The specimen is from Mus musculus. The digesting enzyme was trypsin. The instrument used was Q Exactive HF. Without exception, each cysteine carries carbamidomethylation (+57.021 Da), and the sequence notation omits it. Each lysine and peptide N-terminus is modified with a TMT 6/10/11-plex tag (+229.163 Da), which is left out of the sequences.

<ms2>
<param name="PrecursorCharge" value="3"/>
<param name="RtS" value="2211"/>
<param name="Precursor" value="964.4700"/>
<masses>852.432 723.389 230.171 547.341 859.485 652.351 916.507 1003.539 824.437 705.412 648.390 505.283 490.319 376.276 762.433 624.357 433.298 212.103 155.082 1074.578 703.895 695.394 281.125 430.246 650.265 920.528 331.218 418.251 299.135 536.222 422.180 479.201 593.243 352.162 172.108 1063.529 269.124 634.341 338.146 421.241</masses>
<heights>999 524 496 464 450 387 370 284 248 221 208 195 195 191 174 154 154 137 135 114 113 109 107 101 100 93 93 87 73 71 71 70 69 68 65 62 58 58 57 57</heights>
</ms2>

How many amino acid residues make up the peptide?
Length: 32 residues.

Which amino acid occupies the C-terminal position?
The residue is lysine (K).

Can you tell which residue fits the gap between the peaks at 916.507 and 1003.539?
Peak-to-peak difference 87.032; matches serine (S), residue mass 87.032.

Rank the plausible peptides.
TSSFAEPGGGGGGGGGGPGGSASGPGGTGGGK, 0.99

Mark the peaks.
155.082 (int PG); 212.103 (int PGG); 230.171 (cleaved tag); 269.124 (int PGGG); 299.135 (int PGGS); 331.218 (b1); 376.276 (y1); 418.251 (b2); 421.241 (y8-H2O^2); 430.246 (y8^2); 433.298 (y2); 490.319 (y3); 505.283 (b3); 547.341 (y4); 624.357 (a4); 634.341 (b4-H2O); 648.390 (y5); 652.351 (b4); 695.394 (a5); 705.412 (y6); 723.389 (b5); 762.433 (y7); 824.437 (a6); 852.432 (b6); 859.485 (y8); 916.507 (y9); 1003.539 (y10); 1063.529 (b9); 1074.578 (y11)

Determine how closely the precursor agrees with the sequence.
Using the theoretical m/z of 964.4689, one obtains an error of +1.2 ppm.